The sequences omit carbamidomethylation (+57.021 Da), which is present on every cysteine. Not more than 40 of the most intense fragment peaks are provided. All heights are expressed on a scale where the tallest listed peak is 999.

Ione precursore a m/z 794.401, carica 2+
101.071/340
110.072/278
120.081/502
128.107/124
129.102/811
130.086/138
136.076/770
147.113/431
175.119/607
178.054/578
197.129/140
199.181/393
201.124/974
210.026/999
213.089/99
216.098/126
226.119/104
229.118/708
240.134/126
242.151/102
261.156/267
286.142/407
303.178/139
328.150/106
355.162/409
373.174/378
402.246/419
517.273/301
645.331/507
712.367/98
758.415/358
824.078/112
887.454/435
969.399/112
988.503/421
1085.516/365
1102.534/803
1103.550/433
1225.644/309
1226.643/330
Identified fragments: 175.119 = y1 +R, 303.178 = y2 +Q, 402.246 = y3 +V, 517.273 = y4 +D, 645.331 = y5 +Q, 758.415 = y6 +L, 887.454 = y7 +E, 988.503 = y8 +T, 1102.534 = y9 +N, 229.118 = b2 +N(+0.98)L, 286.142 = b3 +G, 373.174 = b4 +S, 1085.516 = y9-NH3, 355.162 = b4-H2O, 201.124 = a2, 216.098 = internal NT, 242.151 = internal LQ, 101.071 = immonium Q
Proposed peptide: N(+0.98)LGSINTELQDVQR, 0.99
Modified residues: deamidation on N1; Explained intensity: 52%; Cleavages seen: 12 of 13; From protein: Vesicle-trafficking protein SEC22b (SEC22B, O75396); Location: 134-147; Protein's organism: Homo sapiens

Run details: The specimen is from Homo sapiens. Conditions of this sample: material: ejaculated spermatozoa. Digested with trypsin. Fragmentation was carried out by HCD.